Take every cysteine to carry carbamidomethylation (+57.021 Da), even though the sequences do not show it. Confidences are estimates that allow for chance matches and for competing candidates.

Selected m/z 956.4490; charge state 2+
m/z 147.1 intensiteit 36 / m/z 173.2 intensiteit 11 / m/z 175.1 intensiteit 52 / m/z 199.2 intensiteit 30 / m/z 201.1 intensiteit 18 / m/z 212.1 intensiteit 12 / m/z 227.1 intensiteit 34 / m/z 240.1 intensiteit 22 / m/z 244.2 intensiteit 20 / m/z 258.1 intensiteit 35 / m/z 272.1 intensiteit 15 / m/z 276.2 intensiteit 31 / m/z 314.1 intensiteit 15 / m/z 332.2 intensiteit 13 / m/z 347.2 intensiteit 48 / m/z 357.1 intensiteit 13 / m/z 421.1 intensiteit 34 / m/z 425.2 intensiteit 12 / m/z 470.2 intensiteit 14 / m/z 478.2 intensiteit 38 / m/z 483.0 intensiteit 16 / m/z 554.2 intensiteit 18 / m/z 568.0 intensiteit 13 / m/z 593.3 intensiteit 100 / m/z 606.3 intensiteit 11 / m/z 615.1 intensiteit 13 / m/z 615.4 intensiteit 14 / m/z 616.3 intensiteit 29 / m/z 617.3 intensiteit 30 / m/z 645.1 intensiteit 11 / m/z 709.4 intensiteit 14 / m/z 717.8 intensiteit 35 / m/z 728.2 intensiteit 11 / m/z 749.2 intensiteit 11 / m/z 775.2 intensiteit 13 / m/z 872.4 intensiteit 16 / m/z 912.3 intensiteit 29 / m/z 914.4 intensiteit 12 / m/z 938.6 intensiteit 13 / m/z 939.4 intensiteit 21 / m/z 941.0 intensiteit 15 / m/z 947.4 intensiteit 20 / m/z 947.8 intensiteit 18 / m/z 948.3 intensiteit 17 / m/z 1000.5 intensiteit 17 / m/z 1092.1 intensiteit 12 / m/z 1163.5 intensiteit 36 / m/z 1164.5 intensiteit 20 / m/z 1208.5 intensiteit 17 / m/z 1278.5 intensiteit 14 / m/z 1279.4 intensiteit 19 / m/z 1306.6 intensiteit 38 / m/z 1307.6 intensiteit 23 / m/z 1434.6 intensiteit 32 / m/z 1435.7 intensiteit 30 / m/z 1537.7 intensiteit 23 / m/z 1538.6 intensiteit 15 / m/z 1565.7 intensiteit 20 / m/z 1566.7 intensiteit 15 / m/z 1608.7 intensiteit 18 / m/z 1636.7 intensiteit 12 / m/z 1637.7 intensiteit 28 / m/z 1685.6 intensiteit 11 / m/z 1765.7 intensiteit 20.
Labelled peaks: 147.1 is y1 +K | 276.2 is y2 +E | 347.2 is y3 +A | 478.2 is y4 +M | 606.3 is y5 +Q | 749.2 is y6 +E(me) | 912.3 is y7 +Y | 1685.6 is y13 | 227.1 is b2 +IL | 470.2 is b4 +NE | 872.4 is b7 +MRD | 1000.5 is b8 +Q | 1163.5 is b9 +Y | 1306.6 is b10 +E(me) | 1434.6 is b11 +Q | 717.8 is b11++ | 1565.7 is b12 +M | 1636.7 is b13 +A | 1765.7 is b14 +E | 258.1 is y2-H2O | 199.2 is a2 | 1278.5 is a10 | 1537.7 is a12 | 1608.7 is a13 | 947.4 is prec-H2O++ | 1164.5 is b9 M+1 | 1307.6 is b10 M+1 | 1435.7 is b11 M+1 | 1566.7 is b12 M+1
Ranked matches: {"ILNEMRDQYE(me)QMAEK": "90%"}
Modified residues: methylation on E10
Formula: C80H130N22O28S2
Calculated monoisotopic mass: 1910.8866 Da
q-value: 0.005
Protein match: Keratin, type I cytoskeletal 16 (KRT16, P08779)
Organism: Homo sapiens
Precursor neutral mass: 1910.883 Da

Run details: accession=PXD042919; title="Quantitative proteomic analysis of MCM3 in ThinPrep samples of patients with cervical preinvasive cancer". Source organism: Homo sapiens. Recorded for this sample: material: cervical cytology cells (ThinPrep liquid-based sample); method: Orbitrap Fusion Lumos, DDA. Peptides were produced with trypsin as the protease. Fragment masses are of low resolution, good to about 0.5 m/z.